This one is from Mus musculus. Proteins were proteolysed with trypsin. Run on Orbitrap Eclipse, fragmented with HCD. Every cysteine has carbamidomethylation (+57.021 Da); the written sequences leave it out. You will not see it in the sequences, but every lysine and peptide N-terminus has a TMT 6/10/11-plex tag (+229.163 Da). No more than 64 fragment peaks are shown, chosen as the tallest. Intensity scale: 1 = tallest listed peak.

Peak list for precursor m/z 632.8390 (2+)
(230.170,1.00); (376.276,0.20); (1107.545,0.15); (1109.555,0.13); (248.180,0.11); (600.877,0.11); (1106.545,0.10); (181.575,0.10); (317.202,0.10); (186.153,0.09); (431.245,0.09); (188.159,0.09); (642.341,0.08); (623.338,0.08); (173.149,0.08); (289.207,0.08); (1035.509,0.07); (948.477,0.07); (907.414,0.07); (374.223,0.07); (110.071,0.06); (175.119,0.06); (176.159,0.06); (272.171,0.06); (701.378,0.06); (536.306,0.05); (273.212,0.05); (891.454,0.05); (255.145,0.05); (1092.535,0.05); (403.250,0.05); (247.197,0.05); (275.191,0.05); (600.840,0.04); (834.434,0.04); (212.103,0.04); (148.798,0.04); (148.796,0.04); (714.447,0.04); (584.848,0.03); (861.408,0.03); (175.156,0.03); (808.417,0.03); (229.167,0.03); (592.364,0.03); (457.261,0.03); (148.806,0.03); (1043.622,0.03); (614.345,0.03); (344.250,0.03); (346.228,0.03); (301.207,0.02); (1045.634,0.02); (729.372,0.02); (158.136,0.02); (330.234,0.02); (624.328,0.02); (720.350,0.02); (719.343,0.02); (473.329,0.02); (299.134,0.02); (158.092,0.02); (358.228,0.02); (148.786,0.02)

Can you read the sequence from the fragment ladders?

In neutral form, the 2+ precursor at m/z 632.8390 has a mass of 1263.663 Da.

y ions in order from the C-terminus, measured from water plus a proton (19.018):
y1 376.276: +357.258 = K(+229.16)
y2 536.306: +160.030 = C(+57.02)
y3 623.338: +87.032 = S
y5 834.434: +211.096 = possibly N + P (order not shown)
y6 891.454: +57.020 = G
y7 948.477: +57.023 = G
From the final y ion to the full peptide (MH+): 316.19 = S with the terminal +229.16

Here is the b series, read from the N-terminus and starting from a proton (1.007):
b1 317.202: +316.195 = S with the terminal +229.16
b2 374.223: +57.021 = G
b3 431.245: +57.022 = G
b5 642.341: +211.096 = possibly N + P (order not shown)
b6 729.372: +87.031 = S
Final b -> MH+ less water: 517.29 = possibly C(+57.02) + K(+229.16) (order not shown)

What the steps support is SGG[gap 211.096]SCK; they leave the rest open.

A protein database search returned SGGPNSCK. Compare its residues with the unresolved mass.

211.096: PN, 211.096 by calculation
Calculated mass 1263.665 Da; observed 1263.663 Da.

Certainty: 0.99
Interpreted peaks: 376.276 y1; 536.306 y2; 623.338 y3; 834.434 y5; 891.454 y6; 948.477 y7; 317.202 b1; 374.223 b2; 431.245 b3; 642.341 b5; 729.372 b6; 720.350 y4-NH3; 289.207 a1; 346.228 a2; 403.250 a3; 614.345 a5; 701.378 a6; 624.328 precursor-NH3++; 212.103 internal-GGP; 299.134 internal-PNS; 230.170 tag ion